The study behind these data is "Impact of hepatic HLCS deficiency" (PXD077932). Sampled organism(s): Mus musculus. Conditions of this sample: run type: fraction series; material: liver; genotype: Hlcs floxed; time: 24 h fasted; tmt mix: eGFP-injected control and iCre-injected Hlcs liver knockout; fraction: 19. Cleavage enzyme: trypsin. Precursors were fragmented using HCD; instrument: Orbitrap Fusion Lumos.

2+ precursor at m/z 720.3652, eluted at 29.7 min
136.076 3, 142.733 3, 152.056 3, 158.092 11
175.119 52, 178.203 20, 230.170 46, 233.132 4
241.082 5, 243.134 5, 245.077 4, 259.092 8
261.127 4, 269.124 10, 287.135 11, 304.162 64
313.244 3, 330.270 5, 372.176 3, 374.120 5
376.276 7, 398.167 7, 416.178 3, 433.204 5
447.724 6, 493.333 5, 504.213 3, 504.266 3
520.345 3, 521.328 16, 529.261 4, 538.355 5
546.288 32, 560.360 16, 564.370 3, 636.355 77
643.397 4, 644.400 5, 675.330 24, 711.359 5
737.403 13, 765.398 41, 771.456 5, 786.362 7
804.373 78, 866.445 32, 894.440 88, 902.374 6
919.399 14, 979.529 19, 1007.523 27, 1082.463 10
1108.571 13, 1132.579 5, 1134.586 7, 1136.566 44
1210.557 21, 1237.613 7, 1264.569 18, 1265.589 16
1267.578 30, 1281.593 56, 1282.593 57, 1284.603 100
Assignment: K[+229.1629]YDEELEER, strong / [+229.1629]-KYDEELEER, very weak
Modifications: a TMT 6/10/11-plex tag on K1
Molecular formula: C59[13C]4H99N14[15N]O23
Calculated monoisotopic mass: 1438.7143 Da
Mass error: +1.1 ppm
Matched intensity: 65%
Protein match: Transgelin (Tagln, P37804)
Fragment assignments for the leading candidate:
136.076,imm. Y
158.092,y_1-NH3
175.119,y_1
230.170,cleaved tag
241.082,internal-EE-H2O
243.134,internal-EL
245.077,internal-DE
259.092,internal-EE
287.135,y_2-NH3
304.162,y_2
330.270,a_1
372.176,internal-EEL
374.120,internal-DEE
416.178,y_3-NH3
433.204,y_3
447.724,b_5²⁺
493.333,a_2
504.266,b_6²⁺
521.328,b_2
529.261,y_4-NH3
546.288,y_4
636.355,b_3
675.330,y_5
711.359,p-H2O²⁺
737.403,a_4
765.398,b_4
786.362,y_6-H2O
804.373,y_6
866.445,a_5
894.440,b_5
902.374,y_7-NH3
919.399,y_7
979.529,a_6
1007.523,b_6
1082.463,y_8
1108.571,a_7
1136.566,b_7